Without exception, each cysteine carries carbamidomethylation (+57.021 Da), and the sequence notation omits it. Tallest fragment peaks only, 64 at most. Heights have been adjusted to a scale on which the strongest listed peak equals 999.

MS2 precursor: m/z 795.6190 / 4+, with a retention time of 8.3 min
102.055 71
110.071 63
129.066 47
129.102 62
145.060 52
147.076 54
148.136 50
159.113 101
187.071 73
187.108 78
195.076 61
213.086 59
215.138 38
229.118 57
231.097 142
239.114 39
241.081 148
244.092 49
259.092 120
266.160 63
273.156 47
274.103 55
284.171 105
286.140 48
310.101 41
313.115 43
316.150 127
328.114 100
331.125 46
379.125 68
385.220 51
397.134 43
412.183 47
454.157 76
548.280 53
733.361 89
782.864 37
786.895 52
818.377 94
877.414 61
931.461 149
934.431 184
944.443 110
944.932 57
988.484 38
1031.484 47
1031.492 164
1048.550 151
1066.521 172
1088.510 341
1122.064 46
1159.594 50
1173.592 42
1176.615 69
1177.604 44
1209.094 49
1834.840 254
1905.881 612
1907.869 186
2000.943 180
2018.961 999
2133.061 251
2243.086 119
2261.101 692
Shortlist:
1. EESSGEGSGVEILANRPYTDGPGGSGQYTHK: 99%
Chemical formula: C133H203N39O52
Precursor mass error: +0.9 ppm
Cleavages seen: 15 of 30
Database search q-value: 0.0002
Measured neutral mass: 3178.447 Da
Stretches of unproven order: S3-S8, G9-V10, N15-D20, G24-S25, G26-Q27, H30-K31
Assigned peaks:
y2	284.171
y3	385.220
y4	548.280
y6	733.361
y8	877.414
y9	934.431
y10	1031.492
y11	1088.510
y17	1834.840
y18	1905.881
y19	2018.961
y20 2+	1066.521
y21	2261.101
y23 2+	1209.094
b2	259.092
y1-H2O	129.102
y2-H2O	266.160
y18-H2O 2+	944.443
y18-NH3 2+	944.932
y19-H2O	2000.943
y21-H2O	2243.086
b2-H2O	241.081
b3-H2O	328.114
a1	102.055
a2	231.097
internal-SG	145.060
internal-GE	187.071
internal-VE	229.118
internal-TH	239.114
internal-GEG	244.092
internal-SGE	274.103
internal-GVE	286.140
internal-SGEG	331.125
imm. H	110.071

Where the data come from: Digestion: trypsin. Acquisition was done on Orbitrap Fusion Lumos.